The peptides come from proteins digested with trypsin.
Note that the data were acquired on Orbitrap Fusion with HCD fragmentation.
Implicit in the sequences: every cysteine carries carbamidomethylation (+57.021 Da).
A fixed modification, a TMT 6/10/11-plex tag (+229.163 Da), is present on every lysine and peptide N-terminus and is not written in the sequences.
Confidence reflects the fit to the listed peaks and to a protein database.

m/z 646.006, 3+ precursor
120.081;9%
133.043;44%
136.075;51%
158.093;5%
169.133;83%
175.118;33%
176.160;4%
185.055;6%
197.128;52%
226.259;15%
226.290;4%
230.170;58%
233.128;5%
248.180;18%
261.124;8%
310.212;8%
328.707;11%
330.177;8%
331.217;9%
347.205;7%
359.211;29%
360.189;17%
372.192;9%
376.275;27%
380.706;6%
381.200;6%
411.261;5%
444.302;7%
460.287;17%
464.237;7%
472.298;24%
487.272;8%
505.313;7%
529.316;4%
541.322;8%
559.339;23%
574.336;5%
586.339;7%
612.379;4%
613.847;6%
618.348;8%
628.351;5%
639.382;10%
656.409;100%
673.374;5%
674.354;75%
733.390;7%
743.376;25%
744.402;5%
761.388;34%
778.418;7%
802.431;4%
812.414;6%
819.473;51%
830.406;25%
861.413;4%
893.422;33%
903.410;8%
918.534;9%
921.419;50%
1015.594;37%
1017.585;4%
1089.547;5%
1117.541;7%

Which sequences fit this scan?
1) EISDSCPVYPVITAR [confident, 99%]

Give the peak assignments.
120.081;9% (n/a)
133.043;44% (imm. C(cam))
136.075;51% (imm. Y)
158.093;5% (y(1)-17)
169.133;83% (internal PV-28)
175.118;33% (y(1))
176.160;4% (n/a)
185.055;6% (n/a)
197.128;52% (internal PV)
226.259;15% (n/a)
226.290;4% (n/a)
230.170;58% (intact tag)
233.128;5% (internal YP-28)
248.180;18% (n/a)
261.124;8% (internal YP)
310.212;8% (internal PVI)
328.707;11% (y(6)^2)
330.177;8% (y(3)-17)
331.217;9% (a(1))
347.205;7% (y(3))
359.211;29% (b(1))
360.189;17% (internal PVY)
372.192;9% (n/a)
376.275;27% (n/a)
380.706;6% (n/a)
381.200;6% (n/a)
411.261;5% (internal PVIT)
444.302;7% (a(2))
460.287;17% (y(4))
464.237;7% (n/a)
472.298;24% (b(2))
487.272;8% (n/a)
505.313;7% (n/a)
529.316;4% (n/a)
541.322;8% (b(3)-18)
559.339;23% (b(3))
574.336;5% (n/a)
586.339;7% (n/a)
612.379;4% (n/a)
613.847;6% (n/a)
618.348;8% (n/a)
628.351;5% (n/a)
639.382;10% (y(6)-17)
656.409;100% (y(6))
673.374;5% (n/a)
674.354;75% (b(4))
733.390;7% (a(5))
743.376;25% (b(5)-18)
744.402;5% (n/a)
761.388;34% (b(5))
778.418;7% (n/a)
802.431;4% (n/a)
812.414;6% (n/a)
819.473;51% (y(7))
830.406;25% (n/a)
861.413;4% (n/a)
893.422;33% (a(6))
903.410;8% (b(6)-18)
918.534;9% (y(8))
921.419;50% (b(6))
1015.594;37% (y(9))
1017.585;4% (n/a)
1089.547;5% (a(8))
1117.541;7% (b(8))